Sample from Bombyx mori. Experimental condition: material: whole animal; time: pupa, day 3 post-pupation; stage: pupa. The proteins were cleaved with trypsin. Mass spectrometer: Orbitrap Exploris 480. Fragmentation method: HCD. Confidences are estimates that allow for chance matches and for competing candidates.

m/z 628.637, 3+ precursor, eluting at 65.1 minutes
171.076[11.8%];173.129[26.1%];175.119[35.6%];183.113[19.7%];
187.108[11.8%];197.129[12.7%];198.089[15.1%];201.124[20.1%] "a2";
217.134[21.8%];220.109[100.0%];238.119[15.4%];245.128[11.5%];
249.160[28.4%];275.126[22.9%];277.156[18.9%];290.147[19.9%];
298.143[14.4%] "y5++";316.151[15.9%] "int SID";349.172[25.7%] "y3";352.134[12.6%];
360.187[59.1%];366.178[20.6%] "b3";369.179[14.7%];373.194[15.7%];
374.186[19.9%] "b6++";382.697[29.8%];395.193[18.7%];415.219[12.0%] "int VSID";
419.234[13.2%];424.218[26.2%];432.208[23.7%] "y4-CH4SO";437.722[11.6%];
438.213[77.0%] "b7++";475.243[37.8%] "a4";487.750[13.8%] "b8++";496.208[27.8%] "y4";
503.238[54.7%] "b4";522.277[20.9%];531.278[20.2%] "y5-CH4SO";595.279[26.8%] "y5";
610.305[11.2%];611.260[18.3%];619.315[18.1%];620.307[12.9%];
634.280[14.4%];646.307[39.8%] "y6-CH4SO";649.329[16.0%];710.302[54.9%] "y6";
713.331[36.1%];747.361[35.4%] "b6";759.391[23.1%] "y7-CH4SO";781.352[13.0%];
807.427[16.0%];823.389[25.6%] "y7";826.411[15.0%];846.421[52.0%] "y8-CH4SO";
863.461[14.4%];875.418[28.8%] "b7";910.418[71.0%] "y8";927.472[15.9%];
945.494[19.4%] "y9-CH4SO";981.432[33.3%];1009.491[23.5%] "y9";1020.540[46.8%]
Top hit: LN[Deamidated]HHPFQVSIDVM[Oxidation]SDK
Confidence in the match: 95%
Formula: C82H126N22O27S | Monoisotopic mass: 1882.8883 Da | Bond coverage: 10 of 15